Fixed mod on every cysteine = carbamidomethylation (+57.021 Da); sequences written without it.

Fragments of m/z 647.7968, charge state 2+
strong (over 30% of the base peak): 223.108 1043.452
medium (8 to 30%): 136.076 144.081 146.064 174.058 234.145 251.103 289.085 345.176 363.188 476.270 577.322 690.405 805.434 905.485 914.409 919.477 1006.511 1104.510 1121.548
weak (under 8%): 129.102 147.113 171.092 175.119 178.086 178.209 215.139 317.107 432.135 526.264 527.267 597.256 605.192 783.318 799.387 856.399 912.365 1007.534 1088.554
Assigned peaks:
- y1-H2O+, 129.102
- a1+, 146.064
- y1+, 147.113
- b1+, 174.058
- int(LT), 215.139
- y2+, 234.145
- b2+, 289.085
- y3-H2O+, 345.176
- y3+, 363.188
- int(DSND), 432.135
- y4+, 476.270
- y5+, 577.322
- b5+, 605.192
- y6+, 690.405
- y7+, 805.434
- y8+, 919.477
- y9+, 1006.511
- b9-H2O+, 1043.452
- y10-NH3+, 1104.510
- y10+, 1121.548
Ranked matches:
  [Acetyl]-MDSNDLTLESK: confident, 99%
PTMs: acetylation on the N-terminus
Theoretical neutral mass: 1293.5758 Da
Precursor error: +2.5 ppm
Bond coverage: 10 of 10
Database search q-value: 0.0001
From protein: Uncharacterized protein LOC113492378 (LOC113492378, A0A7E5VBJ9)
Precursor neutral mass: 1293.579 Da
Order not shown by the fragments: none

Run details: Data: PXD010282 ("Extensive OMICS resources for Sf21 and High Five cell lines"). Species in the dataset: Spodoptera frugiperda and Trichoplusia ni. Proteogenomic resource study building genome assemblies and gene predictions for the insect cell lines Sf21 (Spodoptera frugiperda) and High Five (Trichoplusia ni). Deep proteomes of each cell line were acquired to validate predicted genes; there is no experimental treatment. Sample conditions: strain: High Five; material: cells; extract: tryptic peptides, high pH reversed-phase prefractionated; method: MaxQuant Andromeda peak list, HCD FTMS. Cleaved with trypsin. Where isotope peaks gave a fragment's charge, it was converted to its singly charged m/z.